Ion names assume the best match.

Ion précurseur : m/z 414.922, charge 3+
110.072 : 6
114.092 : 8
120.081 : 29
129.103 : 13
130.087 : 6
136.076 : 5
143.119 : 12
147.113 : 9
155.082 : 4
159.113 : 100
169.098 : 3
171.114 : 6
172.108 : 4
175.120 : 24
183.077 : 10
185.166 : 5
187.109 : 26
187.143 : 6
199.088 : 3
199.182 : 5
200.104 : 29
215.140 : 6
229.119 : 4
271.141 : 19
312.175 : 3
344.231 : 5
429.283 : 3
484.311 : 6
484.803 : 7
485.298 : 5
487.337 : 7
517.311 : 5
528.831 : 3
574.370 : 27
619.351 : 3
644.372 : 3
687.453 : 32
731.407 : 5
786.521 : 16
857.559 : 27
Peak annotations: 143.119 int(VA-28) | 159.113 a2 | 169.098 b2-18 | 171.114 int(VA) | 172.108 int(AQ-28) | 175.120 y1 | 187.109 b2 | 200.104 int(AQ) | 271.141 int(AQA) | 344.231 y6(2+) | 429.283 y8(2+) | 484.311 y9-18(2+) | 484.803 y9-17(2+) | 487.337 y4 | 528.831 y10(2+) | 574.370 y5 | 687.453 y6 | 786.521 y7 | 857.559 y8
Rank 1: SVAQAVLSALKR (0.99)
PTMs: none | Share of listed intensity explained: 71% | Bonds covered: 7 of 11

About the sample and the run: Cleavage enzyme: trypsin. The fragmentation method was HCD.